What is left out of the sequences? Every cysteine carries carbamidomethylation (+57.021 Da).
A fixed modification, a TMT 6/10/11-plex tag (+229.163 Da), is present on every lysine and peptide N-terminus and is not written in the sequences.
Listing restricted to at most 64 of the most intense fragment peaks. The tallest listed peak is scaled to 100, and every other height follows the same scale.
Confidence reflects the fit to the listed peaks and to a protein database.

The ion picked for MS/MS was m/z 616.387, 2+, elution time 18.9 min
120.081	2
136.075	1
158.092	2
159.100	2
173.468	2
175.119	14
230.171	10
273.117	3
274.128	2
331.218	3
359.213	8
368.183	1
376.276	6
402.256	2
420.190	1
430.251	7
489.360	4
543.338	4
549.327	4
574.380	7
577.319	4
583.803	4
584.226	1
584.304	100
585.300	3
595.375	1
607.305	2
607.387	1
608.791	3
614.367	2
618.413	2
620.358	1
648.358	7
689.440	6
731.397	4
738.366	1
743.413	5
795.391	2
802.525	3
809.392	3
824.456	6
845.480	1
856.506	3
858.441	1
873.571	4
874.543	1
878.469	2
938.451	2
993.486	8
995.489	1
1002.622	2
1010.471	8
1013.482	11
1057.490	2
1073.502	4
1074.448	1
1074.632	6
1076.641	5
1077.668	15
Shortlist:
- EAIAEIK [almost certain]
Modifications: only the fixed ones; Formula: C50[13C]8H100N10[15N]2O16; Monoisotopic mass: 1230.7589 Da; Matched intensity: 21%; From protein: ATP-grasp domain-containing protein (CHLRE_13g582800v5, A0A2K3D0I5); Protein's organism: Chlamydomonas reinhardtii
Fragment assignments: 230.171 -> whole tag, 359.213 -> b1, 430.251 -> b2, 376.276 -> y1, 689.440 -> y4, 743.413 -> b5, 873.571 -> y6, 543.338 -> b3, 489.360 -> y2, 331.218 -> a1, 802.525 -> y5, 856.506 -> b6, 614.367 -> b4, 402.256 -> a2, 607.387 -> precursor-18^2

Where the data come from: Species sampled: Chlamydomonas reinhardtii. Cells grown in TAP or nitrogen-free TAP under continuous light at 25 °C; extracellular vesicles isolated from culture medium and proteins analysed by LC-MS/MS on an Orbitrap Fusion. Conditions of this sample: material: extracellular vesicles from culture medium. Proteolysis was carried out with trypsin. The fragmentation method was HCD, and the measurements were made on Orbitrap Fusion.